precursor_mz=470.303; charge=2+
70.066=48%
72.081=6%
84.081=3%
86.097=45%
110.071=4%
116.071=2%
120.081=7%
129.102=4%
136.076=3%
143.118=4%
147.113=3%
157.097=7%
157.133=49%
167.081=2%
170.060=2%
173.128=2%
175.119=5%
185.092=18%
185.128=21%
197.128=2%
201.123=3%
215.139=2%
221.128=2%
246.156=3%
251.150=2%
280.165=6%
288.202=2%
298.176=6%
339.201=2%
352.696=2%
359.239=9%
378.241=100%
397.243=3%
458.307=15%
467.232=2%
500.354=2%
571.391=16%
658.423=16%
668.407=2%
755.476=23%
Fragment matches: 175.119: y1, 246.156: y2, 359.239: y3, 458.307: y4, 571.391: y5, 658.423: y6, 755.476: y7, 378.241: y7 2+, 185.128: b2, 157.133: a2, 157.097: internal PS-CO, 167.081: internal PS-H2O, 173.128: internal SL-CO, 185.092: internal PS, 201.123: internal SL, 280.165: internal LPS-H2O, 298.176: internal LPS, 397.243: internal PSLV, 70.066: immonium P, 72.081: immonium V, 86.097: immonium L/I
Sequence: ALPSLVLAR (very high)
Matched intensity: 89% | Backbone bonds with an ion: 7 of 8 | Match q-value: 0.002 | Protein: Large subunit ribosomal protein L4e (CNAG_04762, J9W0B1) | Protein positions: 130-138 | Species: Cryptococcus neoformans | Termini: one end was not made by the enzyme | Residues the ladder does not order: A1-L2

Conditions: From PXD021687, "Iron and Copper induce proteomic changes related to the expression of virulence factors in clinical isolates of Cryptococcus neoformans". The biological source of the sample is Cryptococcus neoformans VNI. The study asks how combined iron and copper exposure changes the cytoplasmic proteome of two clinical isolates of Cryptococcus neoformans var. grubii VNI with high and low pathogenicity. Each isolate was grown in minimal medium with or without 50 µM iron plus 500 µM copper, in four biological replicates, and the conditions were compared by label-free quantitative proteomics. Sample details: strain: clinical isolate 2807 (VNI); material: cytoplasmic protein extract of yeast cells; medium: minimal medium. Peptides were generated by digestion with trypsin. The mass spectrometer used for acquisition was Q Exactive HF.